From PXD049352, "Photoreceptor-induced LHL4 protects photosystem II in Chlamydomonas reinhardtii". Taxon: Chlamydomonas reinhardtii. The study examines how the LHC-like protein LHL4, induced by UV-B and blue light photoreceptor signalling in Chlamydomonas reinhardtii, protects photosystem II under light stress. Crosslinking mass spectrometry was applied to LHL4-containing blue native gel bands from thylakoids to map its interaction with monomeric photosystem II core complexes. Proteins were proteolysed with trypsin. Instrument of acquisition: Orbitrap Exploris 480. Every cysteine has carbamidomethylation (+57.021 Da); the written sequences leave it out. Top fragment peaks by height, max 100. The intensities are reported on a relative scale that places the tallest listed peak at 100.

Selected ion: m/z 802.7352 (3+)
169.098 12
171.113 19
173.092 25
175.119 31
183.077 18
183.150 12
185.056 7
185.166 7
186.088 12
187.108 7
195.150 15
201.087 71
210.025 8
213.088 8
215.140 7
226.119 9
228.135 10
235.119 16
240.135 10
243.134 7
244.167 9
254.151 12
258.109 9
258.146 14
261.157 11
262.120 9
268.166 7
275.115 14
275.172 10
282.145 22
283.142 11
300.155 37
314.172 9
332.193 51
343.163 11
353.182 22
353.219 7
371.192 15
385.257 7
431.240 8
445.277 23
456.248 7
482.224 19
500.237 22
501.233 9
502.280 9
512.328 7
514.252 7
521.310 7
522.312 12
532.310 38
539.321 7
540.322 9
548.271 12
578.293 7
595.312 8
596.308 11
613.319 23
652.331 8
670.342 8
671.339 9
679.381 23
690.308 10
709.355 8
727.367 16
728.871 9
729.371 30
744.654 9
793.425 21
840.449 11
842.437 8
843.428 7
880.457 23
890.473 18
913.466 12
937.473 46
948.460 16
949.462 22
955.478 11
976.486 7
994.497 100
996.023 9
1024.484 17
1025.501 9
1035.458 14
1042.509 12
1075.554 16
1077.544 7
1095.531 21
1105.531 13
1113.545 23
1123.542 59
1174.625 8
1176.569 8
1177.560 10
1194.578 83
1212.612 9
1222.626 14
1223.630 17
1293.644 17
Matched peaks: 275.172 -> y2 | 332.193 -> y3 | 445.277 -> y4 | 532.310 -> y5 | 679.381 -> y6 | 793.425 -> y7 | 880.457 -> y8 | 937.473 -> y9 | 994.497 -> y10 | 1123.542 -> y11 | 1194.578 -> y12 | 1293.644 -> y13 | 201.087 -> b2 | 300.155 -> b3 | 371.192 -> b4 | 500.237 -> b5 | 613.319 -> b6 | 670.342 -> b7 | 727.367 -> b8 | 840.449 -> b9 | 955.478 -> b10 | 1042.509 -> b11 | 1113.545 -> b12 | 1212.612 -> b13 | 258.146 -> y2-NH3 | 976.486 -> y10-H2O | 1105.531 -> y11-H2O | 1176.569 -> y12-H2O | 1177.560 -> y12-NH3 | 183.077 -> b2-H2O | 282.145 -> b3-H2O | 353.182 -> b4-H2O | 482.224 -> b5-H2O | 595.312 -> b6-H2O | 652.331 -> b7-H2O | 709.355 -> b8-H2O | 1095.531 -> b12-H2O | 173.092 -> a2 | 171.113 -> int AV | 186.088 -> int GQ | 215.140 -> int EL-CO | 228.135 -> int LGG | 243.134 -> int EL | 258.109 -> int AEG | 262.120 -> int NF | 314.172 -> int AEL | 343.163 -> int GGLD
Suggested sequence: EAVAELGGLDSAVAEGGSNFSLGQK (secure)
Mods: none | Molecular formula: C102H164N28O39 | Explained intensity: 64% | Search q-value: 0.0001 | Protein: Putative ABC transporter (CrMRP2, Q50JT7) | Position in protein: 1278-1302 | Neutral mass: 2405.184 Da